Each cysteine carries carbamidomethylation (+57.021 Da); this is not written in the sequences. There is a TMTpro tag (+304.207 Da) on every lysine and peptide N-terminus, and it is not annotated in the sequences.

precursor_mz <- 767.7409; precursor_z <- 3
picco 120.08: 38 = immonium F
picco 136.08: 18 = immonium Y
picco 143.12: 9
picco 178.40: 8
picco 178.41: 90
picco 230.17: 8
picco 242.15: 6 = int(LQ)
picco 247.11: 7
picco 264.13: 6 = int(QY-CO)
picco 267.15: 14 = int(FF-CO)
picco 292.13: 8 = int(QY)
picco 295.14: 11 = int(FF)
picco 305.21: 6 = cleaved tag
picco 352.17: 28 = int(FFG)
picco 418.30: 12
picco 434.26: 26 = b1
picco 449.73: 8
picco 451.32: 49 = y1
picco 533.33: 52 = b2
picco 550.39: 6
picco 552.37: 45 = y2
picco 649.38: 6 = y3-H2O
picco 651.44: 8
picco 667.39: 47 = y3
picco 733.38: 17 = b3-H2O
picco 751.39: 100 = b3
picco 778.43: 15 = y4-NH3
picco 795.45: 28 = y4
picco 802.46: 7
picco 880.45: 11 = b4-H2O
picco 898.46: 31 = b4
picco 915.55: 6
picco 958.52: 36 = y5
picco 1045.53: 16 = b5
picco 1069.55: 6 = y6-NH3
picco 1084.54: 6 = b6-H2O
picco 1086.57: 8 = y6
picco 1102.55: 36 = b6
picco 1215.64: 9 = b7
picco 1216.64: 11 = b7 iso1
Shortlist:
* EVW[+31.9898]FFGLQYQDTK - good
Formula: C96[13C]14H159N19[15N]4O30; Explained intensity: 80%; Backbone bonds with an ion: 12 of 12; Precursor neutral mass: 2300.201 Da

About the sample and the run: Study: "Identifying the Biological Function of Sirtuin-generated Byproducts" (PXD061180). Origin (species): Homo sapiens. The sample: strain: HCT116; material: cell lysate; extract: soluble fraction after 48-58 °C heat gradient; multiplexed treatments: water control, O-acetyl-ADP-ribose, ADP-ribose, nicotinamide, NAD, AMP (1 mM each). enzyme=trypsin. Measured on Orbitrap Fusion Lumos (HCD).